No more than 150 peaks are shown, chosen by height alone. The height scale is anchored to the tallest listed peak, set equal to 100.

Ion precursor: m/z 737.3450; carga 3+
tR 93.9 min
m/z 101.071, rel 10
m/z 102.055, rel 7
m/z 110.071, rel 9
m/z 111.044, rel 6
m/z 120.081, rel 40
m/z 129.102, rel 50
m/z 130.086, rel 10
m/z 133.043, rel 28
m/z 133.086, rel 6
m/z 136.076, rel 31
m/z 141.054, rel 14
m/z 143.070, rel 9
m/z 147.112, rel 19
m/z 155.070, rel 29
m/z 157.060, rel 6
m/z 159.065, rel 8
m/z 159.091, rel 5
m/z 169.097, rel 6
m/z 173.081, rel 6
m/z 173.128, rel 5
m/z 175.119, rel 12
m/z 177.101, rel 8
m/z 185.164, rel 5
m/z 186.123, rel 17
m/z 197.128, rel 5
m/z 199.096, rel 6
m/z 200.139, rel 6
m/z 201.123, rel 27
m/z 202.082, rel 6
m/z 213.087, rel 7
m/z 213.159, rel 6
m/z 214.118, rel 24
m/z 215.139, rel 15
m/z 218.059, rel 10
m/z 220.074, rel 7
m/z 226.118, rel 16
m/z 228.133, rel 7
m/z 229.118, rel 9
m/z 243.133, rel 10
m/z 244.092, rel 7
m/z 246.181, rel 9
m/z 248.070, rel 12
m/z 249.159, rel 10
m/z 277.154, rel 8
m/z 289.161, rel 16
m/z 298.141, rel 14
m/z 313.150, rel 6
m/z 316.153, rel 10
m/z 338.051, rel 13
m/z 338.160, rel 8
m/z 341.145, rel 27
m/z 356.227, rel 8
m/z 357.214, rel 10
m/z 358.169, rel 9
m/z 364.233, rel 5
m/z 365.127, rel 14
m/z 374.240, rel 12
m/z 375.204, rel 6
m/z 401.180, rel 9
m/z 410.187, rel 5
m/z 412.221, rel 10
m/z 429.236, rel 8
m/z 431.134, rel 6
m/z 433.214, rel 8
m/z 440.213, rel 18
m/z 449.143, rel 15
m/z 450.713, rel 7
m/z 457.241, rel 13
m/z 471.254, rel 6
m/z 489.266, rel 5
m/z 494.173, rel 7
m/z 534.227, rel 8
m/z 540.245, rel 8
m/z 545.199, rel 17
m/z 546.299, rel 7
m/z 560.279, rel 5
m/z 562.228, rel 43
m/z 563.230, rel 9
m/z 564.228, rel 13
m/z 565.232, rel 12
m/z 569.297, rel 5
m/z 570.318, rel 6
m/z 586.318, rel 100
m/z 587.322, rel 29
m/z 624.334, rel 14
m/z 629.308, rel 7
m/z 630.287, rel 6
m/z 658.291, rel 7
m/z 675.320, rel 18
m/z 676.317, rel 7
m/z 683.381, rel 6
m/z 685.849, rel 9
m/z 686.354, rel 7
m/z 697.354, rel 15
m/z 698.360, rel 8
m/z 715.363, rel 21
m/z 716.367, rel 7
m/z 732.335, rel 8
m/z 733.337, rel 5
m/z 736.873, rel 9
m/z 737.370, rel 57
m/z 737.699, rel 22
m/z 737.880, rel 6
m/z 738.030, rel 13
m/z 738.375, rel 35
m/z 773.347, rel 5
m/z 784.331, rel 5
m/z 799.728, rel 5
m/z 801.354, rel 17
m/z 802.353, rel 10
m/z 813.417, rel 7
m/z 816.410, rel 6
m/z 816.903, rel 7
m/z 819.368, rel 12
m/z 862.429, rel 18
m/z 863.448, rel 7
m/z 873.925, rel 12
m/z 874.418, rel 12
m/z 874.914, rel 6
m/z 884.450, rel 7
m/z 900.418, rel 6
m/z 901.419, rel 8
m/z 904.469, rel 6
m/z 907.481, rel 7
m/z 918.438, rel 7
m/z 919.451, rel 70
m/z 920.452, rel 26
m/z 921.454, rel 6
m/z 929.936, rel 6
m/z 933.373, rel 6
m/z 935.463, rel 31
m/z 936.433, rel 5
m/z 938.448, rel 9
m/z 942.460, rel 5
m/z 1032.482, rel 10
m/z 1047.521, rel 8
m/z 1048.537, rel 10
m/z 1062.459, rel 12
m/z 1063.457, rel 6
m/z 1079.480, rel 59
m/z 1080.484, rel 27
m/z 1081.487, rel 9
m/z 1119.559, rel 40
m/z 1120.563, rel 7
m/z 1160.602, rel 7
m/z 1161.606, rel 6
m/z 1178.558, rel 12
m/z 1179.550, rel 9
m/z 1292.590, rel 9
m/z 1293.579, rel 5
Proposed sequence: C[Carbamidomethyl]SSNILGSVNVC[Carbamidomethyl]GFEPDQVK (prob. 99%)
Mods: carbamidomethylation on C1 and carbamidomethylation on C12 | Chemical formula: C92H148N26O33S2 | Calculated mass: 2209.0144 Da | Mass error: -0.5 ppm | Intensity explained: 54% | Taxon: Homo sapiens
Fragment ions: y1 +K (147.112), y2 +V (246.181), y3 +Q (374.240), y4 +D (489.266), y5 +P (586.318), y6 +E (715.363), y7 +F (862.429), y8 +G (919.451), y9 +C[Carbamidomethyl] (1079.480), y9²⁺ (540.245), y10 +V (1178.558), y11 +N (1292.590), b2 +C[Carbamidomethyl]S (248.070), b4 +SN (449.143), b5 +I (562.228), b6 +L (675.320), b7 +G (732.335), b8 +S (819.368), b9 +V (918.438), b10 +N (1032.482), y1-H2O (129.102), y1-NH3 (130.086), y3-H2O (356.227), y3-NH3 (357.214), y4-H2O (471.254), y5-NH3 (569.297), y6-H2O (697.354), y9-NH3 (1062.459), b4-H2O (431.134), b5-NH3 (545.199), b6-NH3 (658.291), b8-H2O (801.354), b9-H2O (900.418), b9-NH3 (901.419), a1 (133.043), a2 (220.074), int VN-CO (186.123), int NI-CO (200.139), int SN (202.082), int PD (213.087), int VN (214.118), int C[Carbamidomethyl]G (218.059), int NI (228.133), int DQ (244.092), int PDQ (341.145), int GSVN (358.169), int C[Carbamidomethyl]GF (365.127), int PDQV (440.213), int C[Carbamidomethyl]GFE (494.173), imm(Q) (101.071), imm(E) (102.055), imm(F) (120.081), b5 13C (563.230), y5 13C (587.322), b6 13C (676.317), y6-H2O 13C (698.360), y6 13C (716.367), b7 13C (733.337), b8-H2O 13C (802.353), y8 13C (920.452), y8 13C2 (921.454), y9-NH3 13C (1063.457), y9 13C (1080.484), y9 13C2 (1081.487)

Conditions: Origin (species): Homo sapiens. The sample: material: ejaculated spermatozoa. Spectra were acquired by HCD fragmentation.